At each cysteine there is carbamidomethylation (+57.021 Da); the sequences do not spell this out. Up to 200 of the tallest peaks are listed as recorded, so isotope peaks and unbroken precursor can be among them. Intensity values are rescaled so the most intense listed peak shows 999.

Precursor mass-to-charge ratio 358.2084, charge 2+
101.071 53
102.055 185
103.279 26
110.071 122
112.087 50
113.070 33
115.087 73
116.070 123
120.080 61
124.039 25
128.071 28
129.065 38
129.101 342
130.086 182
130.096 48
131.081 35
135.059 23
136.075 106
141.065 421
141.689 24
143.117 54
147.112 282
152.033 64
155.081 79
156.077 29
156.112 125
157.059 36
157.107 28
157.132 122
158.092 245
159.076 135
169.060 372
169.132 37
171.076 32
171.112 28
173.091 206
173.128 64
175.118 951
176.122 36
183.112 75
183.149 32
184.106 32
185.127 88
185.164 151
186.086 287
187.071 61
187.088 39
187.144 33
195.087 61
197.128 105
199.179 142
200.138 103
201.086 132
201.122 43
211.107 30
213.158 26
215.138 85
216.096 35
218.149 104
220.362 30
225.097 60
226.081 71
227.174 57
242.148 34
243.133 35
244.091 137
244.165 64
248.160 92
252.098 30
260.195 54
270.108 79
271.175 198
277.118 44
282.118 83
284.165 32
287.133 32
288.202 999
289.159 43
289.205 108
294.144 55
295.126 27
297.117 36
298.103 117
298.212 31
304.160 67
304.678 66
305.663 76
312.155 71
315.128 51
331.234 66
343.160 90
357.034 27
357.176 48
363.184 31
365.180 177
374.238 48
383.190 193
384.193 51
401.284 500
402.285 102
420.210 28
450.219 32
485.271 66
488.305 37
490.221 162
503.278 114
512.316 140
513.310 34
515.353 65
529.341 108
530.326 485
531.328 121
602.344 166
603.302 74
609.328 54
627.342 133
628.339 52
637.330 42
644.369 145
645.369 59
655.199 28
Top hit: GEGALLR (moderate, 70%) / GEGAILR (very weak, 10%)
These differ only by I and L, which have the same mass.
Peak labels for the first candidate: y2 = 288.20, y1 = 175.12, y3 = 401.28, b2-H2O = 169.06, y1-NH3 = 158.09, y2-NH3 = 271.18, immonium E = 102.06, y5-NH3 = 512.32, b3 = 244.09, a2 = 159.08, y2 isotope = 289.21, y5 = 529.34, y3 isotope = 402.29, b3-H2O = 226.08, b2 = 187.07, b4 = 315.13, immonium R-NH3 = 112.09, y1 isotope = 176.12, b4-H2O = 297.12, a3 = 216.10, internal GAL = 242.15, a4 = 287.13, internal ALL = 298.21, y1-H2O = 157.11

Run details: Peptides were generated by digestion with trypsin. Mass spectrometer: Q Exactive. Fragmentation method: HCD.